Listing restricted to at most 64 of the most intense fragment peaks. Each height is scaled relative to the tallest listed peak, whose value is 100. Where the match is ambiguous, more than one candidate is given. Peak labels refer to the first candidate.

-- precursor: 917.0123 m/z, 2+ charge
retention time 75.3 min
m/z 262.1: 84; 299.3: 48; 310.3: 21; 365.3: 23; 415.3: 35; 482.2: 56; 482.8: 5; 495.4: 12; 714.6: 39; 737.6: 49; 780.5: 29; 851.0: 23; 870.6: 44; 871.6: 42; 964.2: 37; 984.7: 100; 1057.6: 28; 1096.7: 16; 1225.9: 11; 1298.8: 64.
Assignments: 262.1: y2 | 482.2: y4 | 870.6: y8 | 1096.7: y10 | 1225.9: y11 | 737.6: b8
Interpretation: LALPAAAELLSTVTGYSR (90%)
Calculated mass: 1832.0044 Da | Precursor mass error: +3.1 ppm | Share of listed intensity explained: 34% | Backbone bonds with an ion: 5 of 17 | Stretches of unproven order: L1-A7, S11-T14, G15-Y16, S17-R18

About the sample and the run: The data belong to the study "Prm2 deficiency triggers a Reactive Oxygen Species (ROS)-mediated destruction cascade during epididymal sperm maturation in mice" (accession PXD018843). Sampled organism(s): Mus musculus. The protein sample was treated with trypsin for digestion. Note that the data were acquired on LTQ Orbitrap Elite with CID fragmentation. Expect fragment mass errors of up to 0.5 m/z.